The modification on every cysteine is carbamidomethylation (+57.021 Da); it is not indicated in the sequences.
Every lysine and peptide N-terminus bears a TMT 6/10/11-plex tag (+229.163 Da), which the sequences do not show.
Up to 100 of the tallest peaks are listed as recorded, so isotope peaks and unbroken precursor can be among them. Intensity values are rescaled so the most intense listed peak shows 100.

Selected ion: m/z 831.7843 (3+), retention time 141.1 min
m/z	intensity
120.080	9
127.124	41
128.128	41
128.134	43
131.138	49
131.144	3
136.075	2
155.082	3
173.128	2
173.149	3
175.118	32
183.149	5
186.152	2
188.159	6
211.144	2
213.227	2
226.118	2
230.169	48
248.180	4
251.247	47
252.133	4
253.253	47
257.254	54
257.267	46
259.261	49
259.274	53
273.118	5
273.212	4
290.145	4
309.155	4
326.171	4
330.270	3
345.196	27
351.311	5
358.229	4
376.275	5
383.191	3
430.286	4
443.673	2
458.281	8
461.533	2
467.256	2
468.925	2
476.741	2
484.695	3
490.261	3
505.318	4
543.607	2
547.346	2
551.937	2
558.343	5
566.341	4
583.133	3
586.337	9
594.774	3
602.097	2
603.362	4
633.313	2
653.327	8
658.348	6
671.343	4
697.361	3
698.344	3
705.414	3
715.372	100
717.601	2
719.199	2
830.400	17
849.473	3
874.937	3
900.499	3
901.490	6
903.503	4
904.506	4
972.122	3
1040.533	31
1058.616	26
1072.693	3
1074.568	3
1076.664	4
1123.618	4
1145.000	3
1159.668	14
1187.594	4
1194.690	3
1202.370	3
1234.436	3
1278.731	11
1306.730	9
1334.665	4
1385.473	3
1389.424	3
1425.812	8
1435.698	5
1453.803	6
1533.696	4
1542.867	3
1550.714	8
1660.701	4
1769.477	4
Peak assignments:
mz,ion
175.118,y1
290.145,y2
490.261,y4
658.348,y6
715.372,y7
1040.533,y10
1187.594,y11
1334.665,y12
1435.698,y13
345.196,b1
458.281,b2
586.337,b3
1058.616,b5
1159.668,b6
1306.730,b7
1453.803,b8
273.118,y2-NH3
697.361,y7-H2O
698.344,y7-NH3
430.286,a2
558.343,a3
1425.812,a8
226.118,int. GPA
326.171,int. PLD
383.191,int. PLDG
120.080,F immonium
230.169,cleaved tag
127.124,tag reporter
128.128,tag reporter
128.134,tag reporter
131.138,tag reporter
131.144,tag reporter
What it could be:
  DIQKDTFFPLDGPATVDR (near certain)
Matched intensity: 52% | Cleavages seen: 12 of 17 | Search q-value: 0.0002 | Taxon: Mytilus galloprovincialis | Measured neutral mass: 2492.331 Da | Order not shown by the fragments: K4-D5, P9-D11, P13-A14, T15-V16

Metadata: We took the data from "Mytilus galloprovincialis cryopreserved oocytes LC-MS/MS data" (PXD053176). The sample material stems from Mytilus galloprovincialis. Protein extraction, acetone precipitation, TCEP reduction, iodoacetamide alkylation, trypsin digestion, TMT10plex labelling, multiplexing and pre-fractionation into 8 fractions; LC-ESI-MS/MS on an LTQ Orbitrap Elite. The sample: material: oocytes; multiplexed conditions: seawater control, DMSO 1.5 M, ethylene glycol 1.5 M, each cryoprotectant with flash freezing or monitored slow freezing; fraction: 5. The proteins underwent trypsin digestion. Source instrument: LTQ Orbitrap Elite.